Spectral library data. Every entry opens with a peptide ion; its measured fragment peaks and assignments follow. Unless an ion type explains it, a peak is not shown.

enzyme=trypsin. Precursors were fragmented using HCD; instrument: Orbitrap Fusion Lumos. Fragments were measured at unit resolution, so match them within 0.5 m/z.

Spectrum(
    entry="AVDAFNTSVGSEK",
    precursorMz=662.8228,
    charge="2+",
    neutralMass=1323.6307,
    peakList=[(171.2, 34, "b2"), (286.2, 58, "b3"), (329.3, 9, "a4"), (357.2, 18, "b4"), (363.2, 12, "y3"), (420.3, 41, "y4"), (421.3, 6, "y4 iso1"), (519.3, 21, "y5"), (606.4, 32, "y6"), (607.4, 9, "y6 iso1"), (618.4, 6, "b6"), (707.4, 36, "y7"), (708.4, 11, "y7 iso1"), (803.5, 9, "y8-18"), (804.5, 18, "y8-17"), (805.4, 6, "y8-17 iso1"), (821.5, 75, "y8"), (822.4, 23, "y8 iso1"), (950.6, 7, "y9-18"), (951.6, 12, "y9-17"), (968.5, 67, "y9"), (969.6, 32, "y9 iso1"), (1039.6, 34, "y10"), (1040.6, 16, "y10 iso1"), (1136.6, 9, "y11-18"), (1137.6, 15, "y11-17"), (1154.6, 100, "y11"), (1155.5, 53, "y11 iso1")]
)
Match probability: 0.99

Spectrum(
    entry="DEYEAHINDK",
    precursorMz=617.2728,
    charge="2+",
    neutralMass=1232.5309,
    peakList=[(217.1, 75, "a2"), (245.1, 80, "b2"), (262.1, 17, "y2"), (376.3, 45, "y3"), (408.2, 22, "b3"), (489.3, 45, "y4"), (490.4, 11, "y4 iso1"), (495.5, 97, "y8(2+)"), (537.3, 13, "b4"), (560.0, 18, "y9(2+)"), (608.5, 32, "precursor-18(2+)"), (626.4, 69, "y5"), (627.4, 15, "y5 iso1"), (680.4, 15, "y6-17"), (697.4, 100, "y6"), (698.4, 30, "y6 iso1"), (717.3, 11, "a6"), (745.4, 28, "b6"), (746.4, 11, "b6 iso1"), (808.5, 16, "y7-18"), (826.4, 89, "y7"), (827.5, 35, "y7 iso1"), (858.4, 12, "b7"), (972.5, 19, "b8"), (989.5, 87, "y8"), (990.5, 40, "y8 iso1"), (1087.5, 12, "b9")]
)
Match probability: 0.99

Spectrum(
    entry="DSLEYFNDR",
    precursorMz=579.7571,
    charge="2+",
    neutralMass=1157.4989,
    peakList=[(175.1, 16, "y1 or a2"), (185.1, 3, "b2-18"), (203.1, 11, "b2"), (288.2, 3, "a3"), (290.2, 3, "y2"), (298.1, 25, "b3-18"), (316.1, 7, "b3"), (387.2, 4, "y3-17"), (404.3, 13, "y3"), (405.1, 3, "y3 iso1"), (417.2, 3, "a4"), (427.2, 3, "b4-18"), (445.2, 7, "b4"), (534.2, 3, "y4-17"), (551.3, 38, "y4"), (552.3, 10, "y4 iso1"), (697.3, 4, "y5-17"), (714.4, 100, "y5"), (715.4, 35, "y5 iso1"), (825.4, 13, "y6-18"), (843.4, 83, "y6"), (844.5, 43, "y6 iso1"), (956.5, 15, "y7"), (957.5, 7, "y7 iso1")]
)
Match probability: 0.99

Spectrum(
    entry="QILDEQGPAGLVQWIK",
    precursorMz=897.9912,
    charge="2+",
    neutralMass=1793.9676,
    peakList=[(214.2, 72, "a2"), (224.1, 12, "b2-18"), (242.2, 43, "b2"), (260.2, 14, "y2"), (338.2, 14, "b3-17"), (355.2, 15, "b3"), (446.3, 30, "y3"), (452.3, 24, "b4-18"), (557.3, 14, "y4-17"), (574.4, 38, "y4"), (581.3, 14, "b5-18"), (599.3, 12, "b5"), (673.4, 25, "y5"), (709.4, 16, "b6-18"), (843.6, 38, "y7"), (889.3, 60, "precursor-18(2+)"), (1011.7, 64, "y9"), (1012.7, 17, "y9 iso1"), (1068.6, 100, "y10"), (1069.6, 56, "y10 iso1"), (1178.7, 15, "y11-18"), (1179.7, 31, "y11-17"), (1180.6, 12, "y11-17 iso1"), (1196.8, 21, "y11"), (1197.7, 14, "y11 iso1"), (1325.8, 22, "y12"), (1331.8, 19, "b13-18"), (1440.8, 36, "y13"), (1441.8, 25, "y13 iso1"), (1553.9, 41, "y14"), (1554.9, 37, "y14 iso1")]
)
Match probability: 0.99